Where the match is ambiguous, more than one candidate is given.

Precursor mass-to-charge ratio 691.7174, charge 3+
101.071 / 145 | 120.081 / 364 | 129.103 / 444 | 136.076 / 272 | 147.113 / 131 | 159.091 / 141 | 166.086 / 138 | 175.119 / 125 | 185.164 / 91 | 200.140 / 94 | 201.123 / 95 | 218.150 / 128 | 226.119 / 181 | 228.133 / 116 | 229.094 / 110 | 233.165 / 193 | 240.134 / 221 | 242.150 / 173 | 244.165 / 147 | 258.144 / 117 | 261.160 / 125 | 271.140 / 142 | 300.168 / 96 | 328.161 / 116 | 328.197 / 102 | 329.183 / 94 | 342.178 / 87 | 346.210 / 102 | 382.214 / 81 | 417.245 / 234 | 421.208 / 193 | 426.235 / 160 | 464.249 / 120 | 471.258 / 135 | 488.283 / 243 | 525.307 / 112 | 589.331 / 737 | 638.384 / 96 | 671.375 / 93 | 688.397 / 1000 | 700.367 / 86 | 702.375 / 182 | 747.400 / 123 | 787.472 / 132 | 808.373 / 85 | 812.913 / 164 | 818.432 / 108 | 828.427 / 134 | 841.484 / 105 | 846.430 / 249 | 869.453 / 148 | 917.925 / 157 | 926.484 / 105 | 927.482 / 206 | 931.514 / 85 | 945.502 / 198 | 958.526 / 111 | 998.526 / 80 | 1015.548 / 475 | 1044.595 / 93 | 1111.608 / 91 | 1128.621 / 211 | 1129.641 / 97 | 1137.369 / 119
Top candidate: EKYPSLQVIGGNVVTAAQAK (confidence 0.99)
PTMs: none
Molecular formula: C92H153N25O29
Monoisotopic mass: 2072.1266 Da
Intensity explained: 68%
Backbone bonds with an ion: 14 of 19
Stretches of unproven order: E1-K2, P4-Q7, G11-N12
Identified fragments:
- 147.113: y1
- 218.150: y2
- 346.210: y3
- 417.245: y4
- 488.283: y5
- 589.331: y6
- 688.397: y7
- 787.472: y8
- 958.526: y10
- 1015.548: y11
- 258.144: b2
- 421.208: b3
- 846.430: b7
- 945.502: b8
- 129.103: y1-H2O
- 200.140: y2-H2O
- 201.123: y2-NH3
- 328.197: y3-H2O
- 329.183: y3-NH3
- 471.258: y5-NH3
- 671.375: y7-NH3
- 998.526: y11-NH3
- 1111.608: y12-NH3
- 240.134: b2-H2O
- 700.367: b6-H2O
- 828.427: b7-H2O
- 927.482: b8-H2O
- 464.249: b8-H2O++
- 228.133: internal-QV
- 229.094: internal-GGN
- 242.150: internal-LQ
- 271.140: internal-GNV
- 328.161: internal-GGNV
- 342.178: internal-IGGN
- 426.235: internal-PSLQ
- 638.384: internal-PSLQVI
- 101.071: immonium Q
- 136.076: immonium Y

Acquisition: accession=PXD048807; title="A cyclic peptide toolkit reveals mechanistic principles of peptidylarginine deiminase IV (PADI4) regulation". The sample was obtained from Mus musculus. The sample: strain: E14 mouse embryonic stem cells; material: cell lysate; genotype: stable expression of human PADI4; extract: cyclic peptide pull-down. The proteins had been digested by trypsin. Note that the data were acquired on Q Exactive with HCD fragmentation.